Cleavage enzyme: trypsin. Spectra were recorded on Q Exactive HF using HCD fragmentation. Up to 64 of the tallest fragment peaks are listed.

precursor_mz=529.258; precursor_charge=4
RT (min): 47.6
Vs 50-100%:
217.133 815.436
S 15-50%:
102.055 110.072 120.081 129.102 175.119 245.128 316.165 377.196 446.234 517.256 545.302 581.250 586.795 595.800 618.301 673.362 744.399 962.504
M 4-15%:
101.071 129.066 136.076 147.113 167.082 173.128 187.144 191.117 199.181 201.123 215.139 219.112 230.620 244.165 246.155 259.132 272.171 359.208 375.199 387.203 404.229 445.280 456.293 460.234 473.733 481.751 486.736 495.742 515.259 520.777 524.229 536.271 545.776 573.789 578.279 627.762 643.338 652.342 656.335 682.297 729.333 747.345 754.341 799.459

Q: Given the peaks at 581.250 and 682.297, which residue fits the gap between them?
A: The spacing comes out at 101.047. That corresponds to threonine (T), residue mass 101.048.

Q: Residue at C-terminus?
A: That is arginine (R).

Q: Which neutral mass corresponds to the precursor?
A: Neutral mass = 4 × (m/z − 1.00728) = 2113.003 Da.

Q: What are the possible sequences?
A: KFQYGQHTVTLETGM[Oxidation]MAR (strong, 95%)

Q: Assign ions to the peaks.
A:
175.119	y1
120.081	imm(F)
110.072	imm(H)
586.795	b10-18(2+)
377.196	y3
517.256	y5-64
102.055	imm(E)
581.250	y5
618.301	y6-64
595.800	b10(2+)
246.155	y2
495.742	b8(2+)
101.071	imm(Q)
136.076	imm(Y)
460.234	y4-64
682.297	y6
387.203	b3-17
524.229	y4
486.736	b8-18(2+)
536.271	b9-18(2+)
643.338	b11-18(2+)
404.229	b3
747.345	y7-64
652.342	b11(2+)

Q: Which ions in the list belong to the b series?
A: b3, b8, b10 and b11.